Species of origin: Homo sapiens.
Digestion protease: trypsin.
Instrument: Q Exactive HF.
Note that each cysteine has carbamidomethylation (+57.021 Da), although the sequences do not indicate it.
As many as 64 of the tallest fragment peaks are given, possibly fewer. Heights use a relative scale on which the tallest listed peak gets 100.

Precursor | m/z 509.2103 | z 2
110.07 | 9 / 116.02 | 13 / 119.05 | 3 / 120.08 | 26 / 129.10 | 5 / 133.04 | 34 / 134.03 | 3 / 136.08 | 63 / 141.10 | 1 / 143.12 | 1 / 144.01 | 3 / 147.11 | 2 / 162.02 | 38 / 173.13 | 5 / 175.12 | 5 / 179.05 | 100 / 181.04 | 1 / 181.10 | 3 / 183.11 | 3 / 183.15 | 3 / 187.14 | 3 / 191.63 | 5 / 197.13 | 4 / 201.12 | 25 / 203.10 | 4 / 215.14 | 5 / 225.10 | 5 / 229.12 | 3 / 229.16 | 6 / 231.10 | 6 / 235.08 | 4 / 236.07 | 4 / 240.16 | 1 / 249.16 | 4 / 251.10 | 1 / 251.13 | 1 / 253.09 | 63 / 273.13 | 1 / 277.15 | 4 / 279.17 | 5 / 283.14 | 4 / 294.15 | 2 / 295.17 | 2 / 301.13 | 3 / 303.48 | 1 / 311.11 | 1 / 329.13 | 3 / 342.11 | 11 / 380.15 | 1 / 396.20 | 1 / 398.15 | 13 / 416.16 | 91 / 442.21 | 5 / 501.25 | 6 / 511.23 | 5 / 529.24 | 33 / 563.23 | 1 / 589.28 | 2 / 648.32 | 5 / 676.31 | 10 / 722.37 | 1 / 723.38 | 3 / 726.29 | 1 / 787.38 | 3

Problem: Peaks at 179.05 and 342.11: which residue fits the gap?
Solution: Observed difference: 163.06. Matching residue: tyrosine (Y). Residue mass: 163.06.

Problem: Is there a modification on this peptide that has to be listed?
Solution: No modifications to list.

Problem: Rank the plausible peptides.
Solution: DHYIFYC (98%)

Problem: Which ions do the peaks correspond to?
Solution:
179.05 → y1
416.16 → b3
136.08 → imm(Y)
253.09 → b2
133.04 → imm(C(cam))
529.24 → b4
120.08 → imm(F)
398.15 → b3-H2O
342.11 → y2
676.31 → b5
110.07 → imm(H)
501.25 → a4
648.32 → a5
225.10 → a2
511.23 → b4-H2O
249.16 → internal YI-CO
235.08 → b2-H2O
277.15 → internal YI
301.13 → internal HY
273.13 → internal HY-CO

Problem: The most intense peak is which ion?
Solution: Peak m/z 179.05 -> y1: the last residue (C), charge 1+.

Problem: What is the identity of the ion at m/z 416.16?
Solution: Peak m/z 416.16 -> b3: the first 3 residues (DHY), charge 1+.

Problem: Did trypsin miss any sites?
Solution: No missed sites.

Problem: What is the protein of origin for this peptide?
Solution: Odorant-binding protein 2b (OBP2B, Q9NPH6), residues 108 to 114; the same sequence is also encoded elsewhere (other genes: 2).